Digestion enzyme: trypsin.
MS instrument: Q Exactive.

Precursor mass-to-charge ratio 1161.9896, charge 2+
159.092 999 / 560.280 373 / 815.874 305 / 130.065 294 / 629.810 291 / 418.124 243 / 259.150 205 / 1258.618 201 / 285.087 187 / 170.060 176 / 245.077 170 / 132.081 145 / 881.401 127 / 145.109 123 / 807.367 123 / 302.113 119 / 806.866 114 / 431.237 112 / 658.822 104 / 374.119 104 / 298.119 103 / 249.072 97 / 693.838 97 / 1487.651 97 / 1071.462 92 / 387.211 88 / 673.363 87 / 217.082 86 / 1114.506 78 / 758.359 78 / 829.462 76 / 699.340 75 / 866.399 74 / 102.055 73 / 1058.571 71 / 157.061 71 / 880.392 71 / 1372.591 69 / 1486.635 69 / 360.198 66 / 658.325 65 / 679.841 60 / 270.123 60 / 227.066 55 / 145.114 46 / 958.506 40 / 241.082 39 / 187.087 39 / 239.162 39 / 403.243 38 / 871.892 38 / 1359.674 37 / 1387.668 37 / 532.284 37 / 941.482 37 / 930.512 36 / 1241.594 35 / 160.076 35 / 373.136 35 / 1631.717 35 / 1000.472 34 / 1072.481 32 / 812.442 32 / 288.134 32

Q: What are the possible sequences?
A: [iTRAQ4plex]-NTAEIREQGDGAEDEEWDD, 0.99

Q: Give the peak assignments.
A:
159.09 → imm. W
560.28 → b4
815.87 → b14²⁺
629.81 → b10²⁺
259.15 → b1
1258.62 → b10
245.08 → int ED
145.11 → tag ion
807.37 → b14-NH3²⁺
302.11 → int WD
806.87 → b14-H2O²⁺
431.24 → b3
658.82 → b11²⁺ 13C
374.12 → int EDE
249.07 → y2
693.84 → b12²⁺
673.36 → b5
217.08 → int ED-CO
758.36 → b13²⁺
829.46 → b6
102.06 → imm. E
880.39 → b15²⁺
360.20 → b2
658.33 → b11²⁺
227.07 → int ED-H2O
958.51 → b7
403.24 → a3
532.28 → a4
941.48 → b7-NH3
930.51 → a7
1241.59 → b10-NH3
373.14 → int DGAE
812.44 → b6-NH3